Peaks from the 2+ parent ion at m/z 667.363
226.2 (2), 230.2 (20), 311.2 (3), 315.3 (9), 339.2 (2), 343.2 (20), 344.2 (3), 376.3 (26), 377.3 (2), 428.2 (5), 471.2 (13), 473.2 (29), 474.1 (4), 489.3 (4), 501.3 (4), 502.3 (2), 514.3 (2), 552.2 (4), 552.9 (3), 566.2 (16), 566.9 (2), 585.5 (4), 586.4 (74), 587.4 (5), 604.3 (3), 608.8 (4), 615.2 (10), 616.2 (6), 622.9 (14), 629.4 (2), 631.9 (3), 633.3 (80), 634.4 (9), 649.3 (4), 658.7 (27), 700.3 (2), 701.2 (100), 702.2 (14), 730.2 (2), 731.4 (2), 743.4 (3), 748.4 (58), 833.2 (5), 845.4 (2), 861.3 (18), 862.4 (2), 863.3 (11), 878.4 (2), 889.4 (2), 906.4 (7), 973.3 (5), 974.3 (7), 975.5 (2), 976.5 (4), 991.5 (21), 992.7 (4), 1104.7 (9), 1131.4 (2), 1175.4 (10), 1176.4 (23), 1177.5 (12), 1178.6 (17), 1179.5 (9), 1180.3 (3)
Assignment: [TMT6plex]-IQDDC[Carbamidomethyl]PK[TMT6plex], 99%
Theoretical neutral mass: 1332.7113 Da
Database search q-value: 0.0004
Protein match: Type-1 angiotensin II receptor (AGTR1, P30556)
Neutral mass: 1332.711 Da
Order not shown by the fragments: none
Peak labels: y1 = 376.3, y2 = 473.2, y3 = 633.3, y4 = 748.4, y5 = 863.3, y6 = 991.5, b1 = 343.2, b2 = 471.2, b3 = 586.4, b4 = 701.2, b5 = 861.3, y4-H2O = 730.2, y5-H2O = 845.4, y6-H2O = 973.3, y6-NH3 = 974.3, a1 = 315.3, y1 iso1 = 377.3, y2 iso1 = 474.1, b3 iso1 = 587.4, y3 iso1 = 634.4, b4 iso1 = 702.2, b5 iso1 = 862.4, y6-NH3 iso1 = 975.5

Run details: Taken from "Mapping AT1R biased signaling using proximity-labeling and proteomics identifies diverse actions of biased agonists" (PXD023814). Species sampled: Homo sapiens. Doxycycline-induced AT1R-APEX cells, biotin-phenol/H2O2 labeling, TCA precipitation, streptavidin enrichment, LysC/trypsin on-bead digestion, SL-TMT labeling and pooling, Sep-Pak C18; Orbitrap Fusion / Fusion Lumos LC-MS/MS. Sample details: material: cells (streptavidin-enriched proximity-labeled proteins); genotype: doxycycline-inducible AT1R-APEX overexpression; extract: biotin-streptavidin enrichment; method: TMT multiplexed labeling, Orbitrap. Cleaved with trypsin. Ion dissociation was performed by CID. Expect fragment mass errors of up to 0.5 m/z.